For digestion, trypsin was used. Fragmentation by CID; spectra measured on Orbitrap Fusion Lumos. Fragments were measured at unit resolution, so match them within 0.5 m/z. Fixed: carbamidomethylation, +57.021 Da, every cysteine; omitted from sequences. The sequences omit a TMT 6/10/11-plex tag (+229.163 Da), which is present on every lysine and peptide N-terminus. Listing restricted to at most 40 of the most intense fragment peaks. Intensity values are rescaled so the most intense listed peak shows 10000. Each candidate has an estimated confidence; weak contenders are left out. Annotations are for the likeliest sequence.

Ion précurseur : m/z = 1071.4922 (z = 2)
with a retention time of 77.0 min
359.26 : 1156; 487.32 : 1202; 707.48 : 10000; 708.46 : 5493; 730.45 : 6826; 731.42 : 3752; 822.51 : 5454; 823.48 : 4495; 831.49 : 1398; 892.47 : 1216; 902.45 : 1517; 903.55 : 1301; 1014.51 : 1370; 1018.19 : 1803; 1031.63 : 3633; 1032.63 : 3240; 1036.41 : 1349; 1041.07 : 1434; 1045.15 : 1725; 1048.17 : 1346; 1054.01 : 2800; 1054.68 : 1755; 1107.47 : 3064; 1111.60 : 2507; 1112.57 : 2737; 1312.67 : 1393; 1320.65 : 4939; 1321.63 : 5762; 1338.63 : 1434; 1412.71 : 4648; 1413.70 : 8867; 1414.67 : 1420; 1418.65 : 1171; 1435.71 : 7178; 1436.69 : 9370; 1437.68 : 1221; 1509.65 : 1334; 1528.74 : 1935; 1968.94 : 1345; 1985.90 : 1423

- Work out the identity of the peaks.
  359.26  b1
487.32  b2
707.48  y6
708.46  y6 iso1
730.45  b4
731.42  b4 iso1
822.51  y7
831.49  b5
892.47  y16++
902.45  b6
1014.51  b7-NH3
1031.63  b7
1111.60  y10
1320.65  b10
1412.71  y13
1418.65  b11-NH3
1435.71  b11
1509.65  y14-H2O

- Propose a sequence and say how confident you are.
  EQQDTAESSDDFGSQLR
Reliability: very strong